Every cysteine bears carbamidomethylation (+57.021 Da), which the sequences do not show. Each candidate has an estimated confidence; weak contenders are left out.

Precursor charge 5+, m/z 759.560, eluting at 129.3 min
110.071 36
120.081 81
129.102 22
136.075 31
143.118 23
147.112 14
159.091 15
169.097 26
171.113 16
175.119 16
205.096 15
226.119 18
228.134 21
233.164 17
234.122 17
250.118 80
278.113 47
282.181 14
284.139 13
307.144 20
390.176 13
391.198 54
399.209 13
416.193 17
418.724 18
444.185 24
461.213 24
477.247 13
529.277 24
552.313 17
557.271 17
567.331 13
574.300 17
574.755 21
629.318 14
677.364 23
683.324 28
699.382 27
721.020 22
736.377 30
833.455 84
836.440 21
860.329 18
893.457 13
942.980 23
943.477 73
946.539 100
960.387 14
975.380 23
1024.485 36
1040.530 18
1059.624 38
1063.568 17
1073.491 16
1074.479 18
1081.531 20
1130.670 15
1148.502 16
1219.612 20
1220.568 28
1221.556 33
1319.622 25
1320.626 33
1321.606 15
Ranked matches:
#1 GLPWSCSIEDVQNFLSDCTIHDGVAGVHFIYTR [very likely]
Formula: C168H249N45O52S2 | Calculated monoisotopic mass: 3792.7665 Da | Matched intensity: 29% | From protein: Heterogeneous nuclear ribonucleoprotein F (Hnrnpf, Q9Z2X1) | Residues: 17-49 | Species: Mus musculus
Labelled peaks:
m/z 120.08: imm. F
m/z 110.07: imm. H
m/z 1024.49: y18^2
m/z 1221.56: b21-H2O^2
m/z 136.08: imm. Y
m/z 736.38: y13^2
m/z 683.32: y18^3
m/z 699.38: y5
m/z 143.12: a2
m/z 721.02: y19^3
m/z 836.44: y6
m/z 228.13: int. GVA
m/z 418.72: y6^2
m/z 1063.57: y9
m/z 552.31: y4
m/z 171.11: b2
m/z 175.12: y1
m/z 159.09: imm. W
Looks chimeric with: FGANAILGVSLAVCK (2+, m/z 760.42): y1 147.11, b2 205.10, y2 307.14, b4 390.18, b5 461.21, y4 477.25, b6 574.30, y6 677.36, y8 833.46, y9 946.54, y10 1059.62

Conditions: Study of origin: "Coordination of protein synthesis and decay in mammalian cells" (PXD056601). Species of origin: Mus musculus. Enzyme: trypsin. The mass spectrometer used was Orbitrap Exploris 480, with HCD as the fragmentation method.